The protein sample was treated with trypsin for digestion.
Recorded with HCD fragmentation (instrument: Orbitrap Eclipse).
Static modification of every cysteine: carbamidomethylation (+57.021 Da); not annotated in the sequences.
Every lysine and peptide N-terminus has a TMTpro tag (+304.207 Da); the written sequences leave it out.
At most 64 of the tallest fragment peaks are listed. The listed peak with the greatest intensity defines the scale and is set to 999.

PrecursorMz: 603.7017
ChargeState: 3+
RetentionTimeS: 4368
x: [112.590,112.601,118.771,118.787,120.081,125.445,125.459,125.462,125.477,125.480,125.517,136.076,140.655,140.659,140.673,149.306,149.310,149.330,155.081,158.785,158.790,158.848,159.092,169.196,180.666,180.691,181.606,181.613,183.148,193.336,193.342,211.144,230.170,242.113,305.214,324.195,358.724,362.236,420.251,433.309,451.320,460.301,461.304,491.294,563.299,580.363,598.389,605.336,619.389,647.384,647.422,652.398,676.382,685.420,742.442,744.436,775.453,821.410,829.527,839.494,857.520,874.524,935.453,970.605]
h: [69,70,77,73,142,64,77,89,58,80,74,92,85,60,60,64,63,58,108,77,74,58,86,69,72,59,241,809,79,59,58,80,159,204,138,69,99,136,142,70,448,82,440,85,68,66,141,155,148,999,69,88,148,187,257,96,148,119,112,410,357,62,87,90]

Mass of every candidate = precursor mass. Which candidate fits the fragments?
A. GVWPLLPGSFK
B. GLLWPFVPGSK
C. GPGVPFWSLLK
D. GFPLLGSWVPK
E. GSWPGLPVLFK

The answer is A.

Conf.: firm, 99%
Peaks accounted for: 120.081 [F immonium], 155.081 [internal PG], 159.092 [W immonium], 183.148 [internal PL-CO], 211.144 [internal PL], 242.113 [internal PGS], 305.214 [intact tag], 362.236 [b1+], 420.251 [y5++], 433.309 [a2+], 451.320 [y1+], 461.304 [b2+], 598.389 [y2+], 619.389 [a3+], 647.384 [b3+], 685.420 [y3+], 742.442 [y4+], 744.436 [b4+], 829.527 [a5+], 839.494 [y5+], 857.520 [b5+], 970.605 [b6+]